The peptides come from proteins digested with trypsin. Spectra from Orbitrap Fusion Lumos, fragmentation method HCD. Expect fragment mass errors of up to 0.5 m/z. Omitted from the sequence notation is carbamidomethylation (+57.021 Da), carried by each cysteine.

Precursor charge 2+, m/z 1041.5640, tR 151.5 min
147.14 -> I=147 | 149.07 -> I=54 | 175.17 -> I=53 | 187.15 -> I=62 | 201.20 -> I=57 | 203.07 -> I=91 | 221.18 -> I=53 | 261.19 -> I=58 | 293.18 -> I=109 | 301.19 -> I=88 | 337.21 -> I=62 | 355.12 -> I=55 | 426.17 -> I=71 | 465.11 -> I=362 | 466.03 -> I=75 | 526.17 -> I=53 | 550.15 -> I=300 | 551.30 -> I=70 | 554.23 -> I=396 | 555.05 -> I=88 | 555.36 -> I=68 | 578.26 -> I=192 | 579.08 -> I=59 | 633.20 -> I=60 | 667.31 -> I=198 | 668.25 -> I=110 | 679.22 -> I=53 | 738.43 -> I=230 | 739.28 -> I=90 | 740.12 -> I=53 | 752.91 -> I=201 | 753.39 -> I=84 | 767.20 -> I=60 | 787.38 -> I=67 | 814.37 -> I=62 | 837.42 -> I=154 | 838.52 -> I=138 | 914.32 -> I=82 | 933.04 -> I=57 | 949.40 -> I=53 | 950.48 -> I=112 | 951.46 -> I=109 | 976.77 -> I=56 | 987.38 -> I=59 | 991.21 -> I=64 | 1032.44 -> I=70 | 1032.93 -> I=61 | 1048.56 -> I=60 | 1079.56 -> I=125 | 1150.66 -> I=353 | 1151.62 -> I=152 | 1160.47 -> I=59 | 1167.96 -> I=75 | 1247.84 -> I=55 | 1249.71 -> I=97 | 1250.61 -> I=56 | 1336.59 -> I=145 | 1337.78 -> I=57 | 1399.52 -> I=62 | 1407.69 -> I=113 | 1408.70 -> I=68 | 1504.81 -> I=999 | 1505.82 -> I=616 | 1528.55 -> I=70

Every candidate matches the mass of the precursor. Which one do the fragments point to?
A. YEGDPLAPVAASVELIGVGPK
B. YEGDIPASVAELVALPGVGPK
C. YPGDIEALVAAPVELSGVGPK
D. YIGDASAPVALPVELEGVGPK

Answer B: YEGDIPASVAELVALPGVGPK. Ion types: b and y; matched: 7 for A, 18 for B, 5 for C and 3 for D.

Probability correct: 99%
Matched peaks: 147.14 [y1] | 293.18 [b2] | 301.19 [y3] | 465.11 [b4] | 466.03 [b4+i] | 550.15 [a5] | 554.23 [y6] | 555.05 [y6+i] | 578.26 [b5] | 579.08 [b5+i] | 667.31 [y7] | 668.25 [y7+i] | 738.43 [y8] | 739.28 [y8+i] | 752.91 [y16²⁺] | 837.42 [y9] | 914.32 [b9-H2O] | 950.48 [y10] | 1032.44 [precursor-H2O²⁺] | 1079.56 [y11] | 1150.66 [y12] | 1151.62 [y12+i] | 1249.71 [y13] | 1250.61 [y13+i] | 1336.59 [y14] | 1337.78 [y14+i] | 1407.69 [y15] | 1408.70 [y15+i] | 1504.81 [y16] | 1505.82 [y16+i]